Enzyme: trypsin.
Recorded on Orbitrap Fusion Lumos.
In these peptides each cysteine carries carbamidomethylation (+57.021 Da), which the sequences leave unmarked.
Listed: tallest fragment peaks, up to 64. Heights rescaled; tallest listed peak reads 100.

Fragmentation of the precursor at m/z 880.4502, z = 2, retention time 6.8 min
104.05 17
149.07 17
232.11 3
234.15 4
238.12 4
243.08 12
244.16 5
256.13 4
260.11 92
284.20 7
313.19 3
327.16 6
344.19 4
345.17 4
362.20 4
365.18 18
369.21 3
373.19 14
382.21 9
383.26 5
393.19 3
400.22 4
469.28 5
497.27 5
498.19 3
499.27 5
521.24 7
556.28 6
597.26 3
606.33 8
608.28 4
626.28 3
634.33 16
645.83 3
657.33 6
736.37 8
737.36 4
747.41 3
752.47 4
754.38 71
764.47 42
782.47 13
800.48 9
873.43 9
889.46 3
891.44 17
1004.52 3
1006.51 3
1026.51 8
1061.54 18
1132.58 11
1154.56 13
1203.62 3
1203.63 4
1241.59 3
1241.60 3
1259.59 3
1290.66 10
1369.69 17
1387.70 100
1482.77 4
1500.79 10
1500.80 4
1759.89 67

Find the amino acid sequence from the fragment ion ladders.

Precursor (2+) at m/z 880.4502: neutral mass 1758.886 Da.

y ladder (C-terminus first), start = water + proton (19.018):
y2 234.15: +215.13 = a gap (could be K + S, in either order)
y3 362.20: +128.05 = Q
y4 499.27: +137.07 = H
y5 556.28: +57.01 = G
y6 657.33: +101.05 = T
y7 754.38: +97.05 = P
y8 891.44: +137.06 = H
y9 1004.52: +113.08 = L/I
y10 1061.54: +57.02 = G
y11 1132.58: +71.04 = A
y12 1203.62: +71.04 = A
y13 1290.66: +87.04 = S
y14 1387.70: +97.04 = P
y15 1500.79: +113.09 = L/I
Remainder from the last y ion to MH+: 259.10 = a gap (could be C(+57.02) + V, or M + Q, in either order)

b fragments, read from the N-terminus, starting with one proton (1.007):
b2 260.11: +259.10 = a gap (could be C(+57.02) + V, or M + Q, in either order)
b3 373.19: +113.08 = L/I
b? 1006.51: +633.32 = an unresolved gap

Together the steps give {259.10}LPSAAGLHPTGHQ{215.13}, with each open stretch written as its mass. L stands for leucine or isoleucine, which have the same mass.

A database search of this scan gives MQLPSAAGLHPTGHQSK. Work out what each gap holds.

MQ accounts for the 259.10 gap (calc. 259.099).
SK accounts for the 215.13 gap (calc. 215.127).
Its calculated mass is 1758.884 Da, and the precursor gives 1758.886.

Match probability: 0.99
Fragment annotation: y14 1387.70, b2 260.11, y7 754.38, prec 1759.89, y10 1061.54, imm M 104.05, y14-H2O 1369.69, y8 891.44, b3 373.19, b2-NH3 243.08, y11 1132.58, y13 1290.66, y15 1500.79, y8-H2O 873.43, y7-H2O 736.37, y5 556.28, y6 657.33, int(PSAA) 327.16, int(PSAAGL) 497.27, y4 499.27, y2 234.15, int(PTGHQS) 608.28, int(PSA-H2O) 238.12, y15-H2O 1482.77, y3-NH3 345.17, int(PSA) 256.13, y3 362.20, y7-NH3 737.36, y3-H2O 344.19, y12 1203.62, y9 1004.52, int(HPTG) 393.19, y13++ 645.83, a2 232.11, b10 1006.51, int(AAGL) 313.19, int(LPSA) 369.21